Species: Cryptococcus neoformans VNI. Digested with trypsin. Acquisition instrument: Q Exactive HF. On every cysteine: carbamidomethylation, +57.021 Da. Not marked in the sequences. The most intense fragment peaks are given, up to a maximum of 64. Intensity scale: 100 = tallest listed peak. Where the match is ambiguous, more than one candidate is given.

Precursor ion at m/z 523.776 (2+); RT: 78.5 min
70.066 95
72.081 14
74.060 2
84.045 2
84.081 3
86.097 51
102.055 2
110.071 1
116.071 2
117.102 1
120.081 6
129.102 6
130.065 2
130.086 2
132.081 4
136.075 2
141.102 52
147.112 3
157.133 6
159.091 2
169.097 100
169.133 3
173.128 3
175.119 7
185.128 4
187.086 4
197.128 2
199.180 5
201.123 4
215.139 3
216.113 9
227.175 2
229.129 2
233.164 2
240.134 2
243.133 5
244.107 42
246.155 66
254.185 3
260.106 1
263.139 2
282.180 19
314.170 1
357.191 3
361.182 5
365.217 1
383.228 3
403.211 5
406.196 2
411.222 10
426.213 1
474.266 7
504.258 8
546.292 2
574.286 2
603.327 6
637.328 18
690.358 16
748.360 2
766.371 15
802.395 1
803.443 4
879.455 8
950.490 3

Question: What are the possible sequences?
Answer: GWISVTPMR
Reliability: confident, 99%

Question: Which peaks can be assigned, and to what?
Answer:
immonium P: 70.07
immonium L/I: 86.10
b2: 244.11
y6: 690.36
immonium V: 72.08
a2: 216.11
y4: 504.26
y1: 175.12
y5: 603.33
y3: 403.21
y7: 803.44
b3: 357.19
immonium T: 74.06
immonium W: 159.09
b4-H2O: 426.21

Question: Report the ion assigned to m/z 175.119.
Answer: That peak, m/z 175.119, is y1: the last residue (R), charge 1+.